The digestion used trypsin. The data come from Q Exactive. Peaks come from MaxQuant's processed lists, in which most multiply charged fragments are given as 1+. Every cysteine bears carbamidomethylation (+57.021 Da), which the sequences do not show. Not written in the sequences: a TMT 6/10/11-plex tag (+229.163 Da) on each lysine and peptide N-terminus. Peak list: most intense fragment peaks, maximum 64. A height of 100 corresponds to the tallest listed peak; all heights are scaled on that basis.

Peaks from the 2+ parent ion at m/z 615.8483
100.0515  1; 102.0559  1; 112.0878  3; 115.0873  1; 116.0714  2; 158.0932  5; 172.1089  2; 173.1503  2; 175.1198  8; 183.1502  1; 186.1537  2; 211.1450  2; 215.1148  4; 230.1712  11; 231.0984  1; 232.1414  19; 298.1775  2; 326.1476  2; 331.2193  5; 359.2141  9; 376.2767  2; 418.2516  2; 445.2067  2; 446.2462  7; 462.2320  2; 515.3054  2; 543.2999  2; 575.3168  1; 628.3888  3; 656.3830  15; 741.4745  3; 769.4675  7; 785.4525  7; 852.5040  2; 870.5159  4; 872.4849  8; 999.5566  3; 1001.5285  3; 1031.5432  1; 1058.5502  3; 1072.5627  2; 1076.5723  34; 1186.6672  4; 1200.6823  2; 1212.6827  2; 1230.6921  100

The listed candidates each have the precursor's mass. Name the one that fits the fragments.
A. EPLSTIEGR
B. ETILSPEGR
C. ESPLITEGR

ESPLITEGR, choice C. Compare the matched b and y ions: 8 for A, 6 for B and 13 for C.

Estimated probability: 0.99
Ions assigned:
1230.6921: prec
232.1414: y2
656.3830: b4
230.1712: intact tag
359.2141: b1
872.4849: y8
175.1198: y1
446.2462: b2
769.4675: b5
785.4525: y7
331.2193: a1
158.0932: y1-NH3
215.1148: y2-NH3
870.5159: b6
628.3888: a4
999.5566: b7
741.4745: a5
112.0878: imm. R-NH3
418.2516: a2
543.2999: b3
852.5040: b6-H2O
298.1775: internal SPL
515.3054: a3
462.2320: y4
445.2067: y4-NH3
575.3168: y5
102.0559: imm. E